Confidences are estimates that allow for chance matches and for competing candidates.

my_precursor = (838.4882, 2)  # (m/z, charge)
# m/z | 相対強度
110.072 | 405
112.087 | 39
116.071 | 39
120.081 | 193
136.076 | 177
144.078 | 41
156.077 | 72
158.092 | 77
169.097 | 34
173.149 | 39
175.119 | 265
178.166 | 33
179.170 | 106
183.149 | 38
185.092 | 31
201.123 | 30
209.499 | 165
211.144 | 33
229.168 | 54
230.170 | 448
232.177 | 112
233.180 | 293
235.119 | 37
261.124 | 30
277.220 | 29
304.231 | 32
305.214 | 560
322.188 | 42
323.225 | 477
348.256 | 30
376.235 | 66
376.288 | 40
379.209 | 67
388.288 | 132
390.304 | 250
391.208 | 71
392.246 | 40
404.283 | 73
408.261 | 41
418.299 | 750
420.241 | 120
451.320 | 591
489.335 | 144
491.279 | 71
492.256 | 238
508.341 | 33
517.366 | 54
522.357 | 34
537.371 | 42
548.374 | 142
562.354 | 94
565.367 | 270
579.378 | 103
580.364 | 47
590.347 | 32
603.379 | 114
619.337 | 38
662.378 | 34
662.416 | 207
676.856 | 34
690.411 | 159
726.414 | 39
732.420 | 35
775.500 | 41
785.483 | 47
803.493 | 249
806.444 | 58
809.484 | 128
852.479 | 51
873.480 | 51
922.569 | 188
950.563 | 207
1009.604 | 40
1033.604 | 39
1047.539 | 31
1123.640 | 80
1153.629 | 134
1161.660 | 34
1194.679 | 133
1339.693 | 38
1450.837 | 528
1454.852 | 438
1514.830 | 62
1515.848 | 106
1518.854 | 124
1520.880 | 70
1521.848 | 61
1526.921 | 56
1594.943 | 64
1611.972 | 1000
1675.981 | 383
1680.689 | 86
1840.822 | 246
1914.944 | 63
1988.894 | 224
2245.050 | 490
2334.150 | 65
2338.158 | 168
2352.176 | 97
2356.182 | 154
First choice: (tmtpro)-LANSLFM(ox)QK(tmtpro)
Reliability: very high
Close rivals: none close
Mods: a TMTpro tag on the N-terminus, oxidation on M7 and a TMTpro tag on K9
Formula: C63[13C]14H128N14[15N]4O20S
Calculated mass: 1674.9624 Da
Error: -0.3 ppm
Explained intensity: 34%
Bond coverage: 8 of 8
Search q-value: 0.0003
Protein: Leukocyte elastase inhibitor (LOC103052946, A0A9F2RA15)
Organism: Python bivittatus
Neutral mass: 1674.962 Da
Annotated peaks:
418.30 → b1
451.32 → y1
305.21 → intact tag
1675.98 → prec
390.30 → a1
803.49 → b5
662.42 → a4
950.56 → b6
120.08 → F immonium
922.57 → a6
690.41 → b4
489.34 → b2
1194.68 → y8-CH4SO
809.48 → y4-CH4SO
603.38 → b3
579.38 → y2
562.35 → y2-NH3
1123.64 → y7-CH4SO
873.48 → y4
785.48 → b5-H2O
775.50 → a5
1009.60 → y6-CH4SO
1033.60 → b7-CH4SO
726.41 → y3
1161.66 → b8-CH4SO

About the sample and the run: Taxonomy: Python bivittatus. Sample conditions: material: heart ventricle tissue; mixed: pooled feeding timepoints (TMT multiplex). Digestion of the proteins employed trypsin. Spectra from Q Exactive HF-X. Multiply charged fragments may be listed at their singly charged m/z, since the data were charge-deconvoluted.